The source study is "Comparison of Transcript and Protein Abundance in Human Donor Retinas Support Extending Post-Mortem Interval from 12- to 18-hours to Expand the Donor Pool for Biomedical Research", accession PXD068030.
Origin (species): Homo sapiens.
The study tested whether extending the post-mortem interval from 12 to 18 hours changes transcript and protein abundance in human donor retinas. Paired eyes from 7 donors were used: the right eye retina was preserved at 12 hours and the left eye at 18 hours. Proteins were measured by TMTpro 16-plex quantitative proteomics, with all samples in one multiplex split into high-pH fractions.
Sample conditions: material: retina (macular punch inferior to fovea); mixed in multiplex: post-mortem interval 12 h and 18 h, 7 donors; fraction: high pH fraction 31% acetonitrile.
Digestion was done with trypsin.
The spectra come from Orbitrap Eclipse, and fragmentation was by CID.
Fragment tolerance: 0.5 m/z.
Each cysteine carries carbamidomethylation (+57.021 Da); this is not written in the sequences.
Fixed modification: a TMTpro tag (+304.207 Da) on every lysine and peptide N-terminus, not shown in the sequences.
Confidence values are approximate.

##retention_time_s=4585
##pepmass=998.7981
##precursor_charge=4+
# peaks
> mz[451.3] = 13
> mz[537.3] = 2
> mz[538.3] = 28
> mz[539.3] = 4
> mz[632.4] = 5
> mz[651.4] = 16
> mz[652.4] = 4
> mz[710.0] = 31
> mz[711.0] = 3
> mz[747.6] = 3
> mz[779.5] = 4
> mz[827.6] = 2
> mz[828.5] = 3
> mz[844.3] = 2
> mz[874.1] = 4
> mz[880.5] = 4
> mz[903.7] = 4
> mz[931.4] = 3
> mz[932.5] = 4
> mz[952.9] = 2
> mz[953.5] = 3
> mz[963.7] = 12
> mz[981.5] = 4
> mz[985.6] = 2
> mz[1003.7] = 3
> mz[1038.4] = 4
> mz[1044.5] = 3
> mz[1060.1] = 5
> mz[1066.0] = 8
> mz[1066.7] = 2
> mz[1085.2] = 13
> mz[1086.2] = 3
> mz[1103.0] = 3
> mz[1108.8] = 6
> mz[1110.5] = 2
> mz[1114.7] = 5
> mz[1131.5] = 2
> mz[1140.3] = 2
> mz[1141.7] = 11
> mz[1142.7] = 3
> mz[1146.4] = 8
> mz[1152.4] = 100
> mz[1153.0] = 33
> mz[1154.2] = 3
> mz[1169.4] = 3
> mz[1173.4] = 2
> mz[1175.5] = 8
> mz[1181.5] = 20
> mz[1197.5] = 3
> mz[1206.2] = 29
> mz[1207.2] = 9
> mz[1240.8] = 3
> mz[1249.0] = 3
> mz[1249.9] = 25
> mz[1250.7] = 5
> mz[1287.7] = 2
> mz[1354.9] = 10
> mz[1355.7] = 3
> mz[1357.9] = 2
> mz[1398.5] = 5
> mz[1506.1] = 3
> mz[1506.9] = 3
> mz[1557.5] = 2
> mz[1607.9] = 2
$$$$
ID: VIDPVTGKPCAGTTYLESPLSSETTQLSK
Confidence: 99%
Modifications: only the fixed ones; Elemental formula: C157[13C]21H294N36[15N]6O57S; From protein: Small ribosomal subunit protein uS17m (MRPS17, Q9Y2R5); Residues: 91-119; Protein's organism: Homo sapiens; Neutral mass: 3991.163 Da; Order taken from the database: V1-D3, P4-V5, T6-K8, P9-A11, G12-T13, P19-L20
Assigned peaks: y1 at 451.3 | y2 at 538.3 | y3 at 651.4 | y4 at 779.5 | y5 at 880.5 | y6 at 981.5 | y7 at 1110.5 | y16^2+ at 1044.5 | y21^2+ at 1287.7 | b3 at 632.4 | b5 at 828.5 | b8^2+ at 710.0 | b11^2+ at 874.1 | b14^2+ at 1003.7 | b15^2+ at 1085.2 | b16^2+ at 1141.7 | b17^2+ at 1206.2 | b18^2+ at 1249.9 | b20^2+ at 1354.9 | b21^2+ at 1398.5 | y6-18 at 963.7 | y2 isotope at 539.3 | y3 isotope at 652.4